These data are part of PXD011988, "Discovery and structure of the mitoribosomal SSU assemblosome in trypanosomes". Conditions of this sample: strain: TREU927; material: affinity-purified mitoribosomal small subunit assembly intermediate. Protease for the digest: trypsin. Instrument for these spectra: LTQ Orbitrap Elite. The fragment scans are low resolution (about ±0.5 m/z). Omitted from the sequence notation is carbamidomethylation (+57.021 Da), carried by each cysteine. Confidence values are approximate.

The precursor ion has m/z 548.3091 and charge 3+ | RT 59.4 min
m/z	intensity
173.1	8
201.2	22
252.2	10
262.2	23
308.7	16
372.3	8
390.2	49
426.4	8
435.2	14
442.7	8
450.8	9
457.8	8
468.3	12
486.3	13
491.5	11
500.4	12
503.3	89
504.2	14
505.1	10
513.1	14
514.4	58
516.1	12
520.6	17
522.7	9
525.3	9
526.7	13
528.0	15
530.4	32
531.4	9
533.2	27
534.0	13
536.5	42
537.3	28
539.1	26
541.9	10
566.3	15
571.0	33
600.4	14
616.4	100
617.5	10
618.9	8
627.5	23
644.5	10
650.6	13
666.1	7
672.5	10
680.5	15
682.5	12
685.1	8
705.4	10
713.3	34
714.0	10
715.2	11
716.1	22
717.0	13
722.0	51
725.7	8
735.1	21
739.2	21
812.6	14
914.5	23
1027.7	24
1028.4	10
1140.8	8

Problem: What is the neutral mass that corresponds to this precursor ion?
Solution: From (m/z − 1.00728) × 3 we get 1641.905 Da.

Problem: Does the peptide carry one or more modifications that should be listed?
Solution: No, none.

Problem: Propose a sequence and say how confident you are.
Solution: SLGSVVEAGNILLQSR
Match probability: 99%

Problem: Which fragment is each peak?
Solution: y2 262.2, y3 390.2, y4 503.3, y4²⁺ 252.2, y5 616.4, y5²⁺ 308.7, y8²⁺ 450.8, y11²⁺ 600.4, y14²⁺ 722.0, b2 201.2, b10 914.5, b10²⁺ 457.8, b11 1027.7, b11²⁺ 514.4, b12 1140.8, b12²⁺ 571.0, b13²⁺ 627.5, b15²⁺ 735.1, b5-H2O 426.4, b6-H2O 525.3, b14-H2O²⁺ 682.5, a2 173.1, y4-NH3 or y9²⁺ 486.3, y4 M+1 504.2, y5 M+1 617.5

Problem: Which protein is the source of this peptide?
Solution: Ubiquinone biosynthesis protein (Tb07.5F10.890, Q57UL9), residues 198 to 213.